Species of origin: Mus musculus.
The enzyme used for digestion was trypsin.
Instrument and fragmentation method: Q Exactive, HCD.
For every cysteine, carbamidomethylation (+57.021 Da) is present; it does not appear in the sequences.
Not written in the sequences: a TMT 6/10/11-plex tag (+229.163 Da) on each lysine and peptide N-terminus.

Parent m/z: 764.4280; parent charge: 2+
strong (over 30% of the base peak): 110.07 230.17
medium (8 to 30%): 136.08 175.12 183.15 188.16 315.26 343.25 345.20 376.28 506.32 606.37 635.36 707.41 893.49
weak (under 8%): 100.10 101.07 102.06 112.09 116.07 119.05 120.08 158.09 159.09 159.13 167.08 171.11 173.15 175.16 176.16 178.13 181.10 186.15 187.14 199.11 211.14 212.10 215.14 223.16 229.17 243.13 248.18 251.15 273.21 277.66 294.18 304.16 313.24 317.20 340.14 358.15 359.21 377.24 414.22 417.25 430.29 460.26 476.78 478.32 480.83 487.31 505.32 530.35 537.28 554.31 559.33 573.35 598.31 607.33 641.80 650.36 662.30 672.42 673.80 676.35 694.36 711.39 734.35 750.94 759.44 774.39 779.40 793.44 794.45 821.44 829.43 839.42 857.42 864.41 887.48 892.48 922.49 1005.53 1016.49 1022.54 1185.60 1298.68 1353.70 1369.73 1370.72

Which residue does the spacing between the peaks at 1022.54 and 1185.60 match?
Gap 163.06: tyrosine (Y), residue mass 163.06.

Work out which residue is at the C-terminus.
Lysine, written K.

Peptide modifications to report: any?
No, none.

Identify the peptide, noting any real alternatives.
LYEWTTEK (firm)

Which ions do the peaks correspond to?
m/z 102.06: imm(E)
m/z 136.08: imm(Y)
m/z 159.09: imm(W)
m/z 230.17: intact tag
m/z 315.26: a1
m/z 343.25: b1
m/z 376.28: y1
m/z 478.32: a2
m/z 487.31: y2-H2O
m/z 505.32: y2
m/z 506.32: b2
m/z 606.37: y3
m/z 635.36: b3
m/z 707.41: y4
m/z 793.44: a4
m/z 821.44: b4
m/z 893.49: y5
m/z 922.49: b5
m/z 1005.53: b6-H2O
m/z 1022.54: y6
m/z 1185.60: y7

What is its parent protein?
DNA damage-binding protein 1 (Ddb1, Q3U1J4), residues 890 to 897.

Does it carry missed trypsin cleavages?
There are none.

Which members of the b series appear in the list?
b1, b2, b3, b4 and b5.

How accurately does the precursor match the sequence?
Computed m/z 764.4266, giving +1.8 ppm error.